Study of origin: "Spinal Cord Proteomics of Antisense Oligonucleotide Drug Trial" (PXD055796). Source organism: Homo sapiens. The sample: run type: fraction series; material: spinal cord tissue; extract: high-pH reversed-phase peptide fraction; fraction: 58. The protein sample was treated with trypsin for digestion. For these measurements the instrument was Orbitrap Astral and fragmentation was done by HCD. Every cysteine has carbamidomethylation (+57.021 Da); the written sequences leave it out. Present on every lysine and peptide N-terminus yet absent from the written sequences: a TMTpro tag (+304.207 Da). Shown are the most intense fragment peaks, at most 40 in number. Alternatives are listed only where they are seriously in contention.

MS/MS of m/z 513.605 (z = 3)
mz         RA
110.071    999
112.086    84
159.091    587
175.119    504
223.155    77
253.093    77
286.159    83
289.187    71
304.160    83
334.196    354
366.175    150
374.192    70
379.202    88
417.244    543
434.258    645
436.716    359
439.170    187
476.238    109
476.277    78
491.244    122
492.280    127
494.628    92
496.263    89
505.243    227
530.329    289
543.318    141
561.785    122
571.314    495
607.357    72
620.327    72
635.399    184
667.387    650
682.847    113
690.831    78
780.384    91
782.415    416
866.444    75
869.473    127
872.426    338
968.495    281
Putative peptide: EHWDHLLER (confidence 99%)
PTMs: only the fixed ones
Formula: C63[13C]7H104N18[15N]2O19
Theoretical neutral mass: 1537.7962 Da
Matched intensity: 85%
Cleavages seen: 8 of 8
Assigned peaks: 175.119 [y1], 304.160 [y2], 417.244 [y3], 530.329 [y4], 667.387 [y5], 334.196 [y5^2], 782.415 [y6], 968.495 [y7], 434.258 [b1], 571.314 [b2], 286.159 [b2^2], 379.202 [b3^2], 872.426 [b4], 436.716 [b4^2], 505.243 [b5^2], 561.785 [b6^2], 682.847 [b8^2], 476.238 [y7-NH3^2], 543.318 [a2], 253.093 [internal-DH], 366.175 [internal-DHL], 439.170 [internal-HWD], 110.071 [H immonium], 112.086 [R-NH3 immonium], 159.091 [W immonium]